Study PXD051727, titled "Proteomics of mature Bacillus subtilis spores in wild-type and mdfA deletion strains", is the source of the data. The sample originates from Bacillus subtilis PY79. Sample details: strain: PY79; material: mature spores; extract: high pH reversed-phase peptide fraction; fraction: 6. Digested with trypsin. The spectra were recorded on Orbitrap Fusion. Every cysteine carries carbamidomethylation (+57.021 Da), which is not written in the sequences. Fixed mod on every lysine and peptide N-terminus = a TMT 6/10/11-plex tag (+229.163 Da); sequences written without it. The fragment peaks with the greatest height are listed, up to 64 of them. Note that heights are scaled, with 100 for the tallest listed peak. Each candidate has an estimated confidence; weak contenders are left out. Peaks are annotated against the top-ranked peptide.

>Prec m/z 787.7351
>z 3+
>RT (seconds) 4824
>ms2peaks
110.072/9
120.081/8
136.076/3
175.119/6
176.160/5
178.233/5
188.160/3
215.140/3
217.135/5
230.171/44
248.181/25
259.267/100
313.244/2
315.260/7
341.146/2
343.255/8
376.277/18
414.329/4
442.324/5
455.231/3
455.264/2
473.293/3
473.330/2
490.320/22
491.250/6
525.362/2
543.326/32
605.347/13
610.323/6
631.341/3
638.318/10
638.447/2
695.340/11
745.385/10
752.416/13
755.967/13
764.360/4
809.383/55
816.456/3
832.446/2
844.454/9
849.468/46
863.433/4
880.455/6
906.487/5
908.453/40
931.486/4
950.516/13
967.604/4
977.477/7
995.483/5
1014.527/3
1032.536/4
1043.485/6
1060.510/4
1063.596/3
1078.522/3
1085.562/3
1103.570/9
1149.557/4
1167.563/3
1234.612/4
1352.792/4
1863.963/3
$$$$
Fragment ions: y(1) +K at 376.277, y(2) +N at 490.320, y(3) +D at 605.347, y(4) +F at 752.416, y(5) +P at 849.468, y(6) +T at 950.516, y(7) +I at 1063.596, b(2) +M[Oxidation]N at 491.250, b(3) +F at 638.318, b(4) +G at 695.340, b(5) +N at 809.383, b(6) +V at 908.453, b(7) +S at 995.483, b(9) +TA at 1167.563, y(2)-NH3 at 473.293, y(5)-NH3 at 832.446, b(4)-CH4SO at 631.341, b(5)-CH4SO at 745.385, b(6)-CH4SO at 844.454, b(7)-CH4SO at 931.486, b(7)-H2O at 977.477, b(8)-CH4SO at 1032.536, b(8)-H2O at 1078.522, b(9)-CH4SO at 1103.570, b(9)-H2O at 1149.557, b(10)-CH4SO at 1234.612, a(3) at 610.323, a(6) at 880.455, internal-IT at 215.140, imm F at 120.081, intact tag at 230.171
Likeliest peptide: M[Oxidation]NFGNVSTAMITPFDNK - secure, 99%
Mods: oxidation on M1 | Formula: C98[13C]8H167N23[15N]2O31S2 | Monoisotopic mass: 2360.1910 Da | Precursor error: -3.2 ppm | Matched intensity: 57% | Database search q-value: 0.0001 | Protein match: 4-hydroxy-tetrahydrodipicolinate synthase (dapA, Q04796) | Residues: 1-17 | Species: Bacillus subtilis | Order not fixed by the main ion series: M1-N2, T8-A9